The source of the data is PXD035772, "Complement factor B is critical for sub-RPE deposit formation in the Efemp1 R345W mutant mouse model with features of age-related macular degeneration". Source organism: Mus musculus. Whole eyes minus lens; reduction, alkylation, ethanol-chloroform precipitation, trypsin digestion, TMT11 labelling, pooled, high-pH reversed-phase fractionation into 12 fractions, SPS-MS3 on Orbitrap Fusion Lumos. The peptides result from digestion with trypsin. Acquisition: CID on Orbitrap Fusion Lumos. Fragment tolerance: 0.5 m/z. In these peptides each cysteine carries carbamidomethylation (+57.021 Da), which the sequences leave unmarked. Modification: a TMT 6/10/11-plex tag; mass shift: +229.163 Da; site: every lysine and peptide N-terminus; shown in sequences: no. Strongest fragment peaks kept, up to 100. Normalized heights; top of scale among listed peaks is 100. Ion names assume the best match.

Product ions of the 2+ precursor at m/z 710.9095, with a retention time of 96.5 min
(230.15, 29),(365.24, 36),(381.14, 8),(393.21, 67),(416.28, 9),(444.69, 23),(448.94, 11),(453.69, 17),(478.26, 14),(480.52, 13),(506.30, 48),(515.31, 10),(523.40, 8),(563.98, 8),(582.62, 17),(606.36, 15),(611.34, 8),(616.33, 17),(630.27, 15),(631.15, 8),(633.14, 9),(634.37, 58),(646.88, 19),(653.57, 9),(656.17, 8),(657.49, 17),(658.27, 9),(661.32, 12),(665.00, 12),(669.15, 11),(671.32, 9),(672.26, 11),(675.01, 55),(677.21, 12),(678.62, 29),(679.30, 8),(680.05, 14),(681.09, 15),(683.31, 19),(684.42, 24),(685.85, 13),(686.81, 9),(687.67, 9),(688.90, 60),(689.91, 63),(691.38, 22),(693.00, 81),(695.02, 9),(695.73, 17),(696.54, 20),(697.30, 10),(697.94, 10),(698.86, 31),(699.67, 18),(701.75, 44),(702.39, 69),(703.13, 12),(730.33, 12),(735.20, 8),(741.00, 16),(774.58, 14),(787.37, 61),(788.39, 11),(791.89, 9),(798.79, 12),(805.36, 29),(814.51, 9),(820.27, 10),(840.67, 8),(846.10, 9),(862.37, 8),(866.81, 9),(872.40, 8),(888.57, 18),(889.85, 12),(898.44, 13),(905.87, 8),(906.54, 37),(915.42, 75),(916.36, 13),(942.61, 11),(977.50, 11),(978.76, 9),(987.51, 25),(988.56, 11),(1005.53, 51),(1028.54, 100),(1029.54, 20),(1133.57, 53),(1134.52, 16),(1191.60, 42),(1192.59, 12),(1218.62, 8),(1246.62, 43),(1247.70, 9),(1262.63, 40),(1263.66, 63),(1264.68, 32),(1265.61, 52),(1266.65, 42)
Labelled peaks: {"y9": 1028.54, "y8": 915.42, "b1": 393.21, "y7": 787.37, "b3": 634.37, "b8": 1133.57, "b7": 1005.53, "b2": 506.30, "parent-H2O++": 701.75, "b9": 1246.62, "b6": 906.54, "a1": 365.24, "b5": 805.36, "b7-H2O": 987.51, "b4": 691.38, "y9 iso1": 1029.54, "y5 or b3-H2O": 616.33, "b8 iso1": 1134.52, "a3": 606.36, "a2": 478.26, "y8 iso1": 916.36, "y8-NH3": 898.44, "y6": 730.33, "b7-H2O iso1": 988.56, "y4": 515.31, "b9 iso1": 1247.70, "y3": 416.28, "a9": 1218.62}
Possible peptides:
  YLQGNTVQLR (confidence 99%)
Modified residues: only the fixed ones
Elemental formula: C60[13C]4H106N17[15N]O18
Theoretical neutral mass: 1419.8037 Da
Precursor error: +0.5 ppm
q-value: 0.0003
Protein match: Vasorin (Vasn, Q9CZT5)
Species: Mus musculus
Measured neutral mass: 1419.804 Da
Order not shown by the fragments: none